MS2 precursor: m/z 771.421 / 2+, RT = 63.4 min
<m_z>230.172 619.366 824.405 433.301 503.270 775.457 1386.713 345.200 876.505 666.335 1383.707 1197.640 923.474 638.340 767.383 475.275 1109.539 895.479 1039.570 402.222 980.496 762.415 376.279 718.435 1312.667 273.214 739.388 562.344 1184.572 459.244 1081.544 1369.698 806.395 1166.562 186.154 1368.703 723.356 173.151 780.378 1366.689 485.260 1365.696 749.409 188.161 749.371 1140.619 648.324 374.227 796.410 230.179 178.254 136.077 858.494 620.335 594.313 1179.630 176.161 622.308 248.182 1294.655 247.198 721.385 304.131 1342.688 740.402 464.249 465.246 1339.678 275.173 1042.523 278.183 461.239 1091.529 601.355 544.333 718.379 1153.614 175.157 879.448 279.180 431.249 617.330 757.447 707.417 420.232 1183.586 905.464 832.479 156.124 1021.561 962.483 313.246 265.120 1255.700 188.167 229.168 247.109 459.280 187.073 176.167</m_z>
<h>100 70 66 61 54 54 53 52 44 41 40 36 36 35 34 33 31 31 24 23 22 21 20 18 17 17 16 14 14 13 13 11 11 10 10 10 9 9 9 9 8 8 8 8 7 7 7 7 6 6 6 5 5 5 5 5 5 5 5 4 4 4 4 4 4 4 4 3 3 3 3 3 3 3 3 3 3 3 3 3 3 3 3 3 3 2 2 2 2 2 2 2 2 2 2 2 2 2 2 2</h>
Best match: [TMT6plex]-DGTYTGVGQ[Deamidated]GK[TMT6plex]
Confidence: 0.99
Chemical formula: C61[13C]8H110N14[15N]2O23
Theoretical neutral mass: 1540.8139 Da
Explained intensity: 74%
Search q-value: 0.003
Protein match: Urocanate reductase (Dhaf_4309, B8FUP4)
Residues: 514-524
Species: Desulfitobacterium hafniense
Precursor neutral mass: 1540.827 Da
Residues whose order the peaks leave open: none
Identified fragments: tag ion (230.172), y4 (619.366), b6 (824.405), y2 (433.301), b3 (503.270), y6 (775.457), b1 (345.200), y7 (876.505), b4 (666.335), y10 (1197.640), b7 (923.474), a4 (638.340), b5 (767.383), a3 (475.275), b9 (1109.539), a7 (895.479), y8 (1039.570), b2 (402.222), b8 (980.496), parent-H2O++ (762.415), y1 (376.279), y5 (718.435), a5 (739.388), y3 (562.344), a9 (1081.544), b6-H2O (806.395), b10 (1166.562), b3-H2O (485.260), b5-H2O (749.371), y9 (1140.619), b4-H2O (648.324), a2 (374.227), a6 (796.410), Imm-Y (136.077), y7-H2O (858.494), y10-H2O (1179.630), b9-H2O (1091.529), y4-H2O (601.355), y3-H2O (544.333), b7-H2O (905.464), y8-H2O (1021.561), b8-H2O (962.483), internal-TY (265.120), internal-TY-H2O (247.109), internal-GQ[Deamidated] (187.073)

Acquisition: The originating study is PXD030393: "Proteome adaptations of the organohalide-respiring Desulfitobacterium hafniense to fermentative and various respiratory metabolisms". Sample from Desulfitobacterium hafniense DCB-2. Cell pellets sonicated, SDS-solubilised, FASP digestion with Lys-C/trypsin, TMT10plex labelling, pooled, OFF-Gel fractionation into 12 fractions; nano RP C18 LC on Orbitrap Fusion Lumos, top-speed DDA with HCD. Peptides were produced with trypsin as the protease. These are HCD spectra acquired on Orbitrap Fusion Lumos.